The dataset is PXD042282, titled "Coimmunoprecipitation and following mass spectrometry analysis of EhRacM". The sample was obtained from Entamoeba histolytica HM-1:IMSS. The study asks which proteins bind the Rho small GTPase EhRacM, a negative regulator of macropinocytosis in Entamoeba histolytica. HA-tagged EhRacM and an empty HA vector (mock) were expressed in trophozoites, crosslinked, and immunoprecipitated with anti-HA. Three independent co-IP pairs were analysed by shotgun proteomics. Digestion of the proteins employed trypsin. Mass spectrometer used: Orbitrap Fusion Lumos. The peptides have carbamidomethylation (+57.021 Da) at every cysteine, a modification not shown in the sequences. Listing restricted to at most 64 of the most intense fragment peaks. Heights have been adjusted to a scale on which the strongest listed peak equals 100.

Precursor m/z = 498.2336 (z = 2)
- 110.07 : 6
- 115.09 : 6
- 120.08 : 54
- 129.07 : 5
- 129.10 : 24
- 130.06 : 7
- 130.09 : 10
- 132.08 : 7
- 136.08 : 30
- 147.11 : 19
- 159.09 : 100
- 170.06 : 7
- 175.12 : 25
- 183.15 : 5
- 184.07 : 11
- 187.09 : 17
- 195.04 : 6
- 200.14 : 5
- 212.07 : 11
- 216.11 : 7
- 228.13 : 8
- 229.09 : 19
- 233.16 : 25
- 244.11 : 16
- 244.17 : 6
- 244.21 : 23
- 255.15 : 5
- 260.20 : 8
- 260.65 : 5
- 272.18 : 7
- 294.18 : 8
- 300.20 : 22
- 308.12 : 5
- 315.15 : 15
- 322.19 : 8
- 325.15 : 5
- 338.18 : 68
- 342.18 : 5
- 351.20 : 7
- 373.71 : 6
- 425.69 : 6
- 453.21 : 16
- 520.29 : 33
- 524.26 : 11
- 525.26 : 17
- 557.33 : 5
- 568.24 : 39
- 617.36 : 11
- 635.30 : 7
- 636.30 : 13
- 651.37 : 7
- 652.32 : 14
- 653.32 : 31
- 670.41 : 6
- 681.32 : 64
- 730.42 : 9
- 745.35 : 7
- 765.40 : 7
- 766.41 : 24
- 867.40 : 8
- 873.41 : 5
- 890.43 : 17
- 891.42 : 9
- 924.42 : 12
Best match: AGWLDDYR
Probability correct: 99%
Chemical formula: C45H62N12O14
Calculated monoisotopic mass: 994.4508 Da
Precursor error: +1.8 ppm
Protein: Uncharacterized protein (EHI_177440, C4LY47)
Residues: 64-71
Protein's organism: Entamoeba histolytica
Ion assignments: 175.12: y1, 338.18: y2, 453.21: y3, 568.24: y4, 681.32: y5, 867.40: y6, 924.42: y7, 129.07: b2, 315.15: b3, 425.69: y6-NH3++, 136.08: Y immonium, 159.09: W immonium